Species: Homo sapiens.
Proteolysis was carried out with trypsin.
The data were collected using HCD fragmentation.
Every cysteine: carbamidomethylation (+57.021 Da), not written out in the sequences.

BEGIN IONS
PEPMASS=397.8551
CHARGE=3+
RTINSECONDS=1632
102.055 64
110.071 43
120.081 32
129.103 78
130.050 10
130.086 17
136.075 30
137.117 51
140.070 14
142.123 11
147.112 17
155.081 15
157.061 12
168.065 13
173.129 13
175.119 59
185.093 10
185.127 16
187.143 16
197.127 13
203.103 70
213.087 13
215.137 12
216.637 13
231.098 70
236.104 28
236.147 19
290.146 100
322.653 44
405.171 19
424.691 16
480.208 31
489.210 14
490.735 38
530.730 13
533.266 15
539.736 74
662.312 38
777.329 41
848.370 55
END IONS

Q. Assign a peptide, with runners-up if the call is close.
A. ITEADEKN(+0.98)DR
ID confidence: 0.99

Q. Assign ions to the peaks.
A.
ion	m/z
y1	175.119
y2	290.146
y3	405.171
y4	533.266
y5	662.312
y6	777.329
y7	848.370
y7^2	424.691
y8^2	489.210
y9^2	539.736
b2	215.137
y5-H2O^2	322.653
y8-H2O^2	480.208
y9-H2O^2	530.730
b2-H2O	197.127
a2	187.143
internal TE-CO	203.103
internal TE-H2O	213.087
internal TE	231.098
immonium E	102.055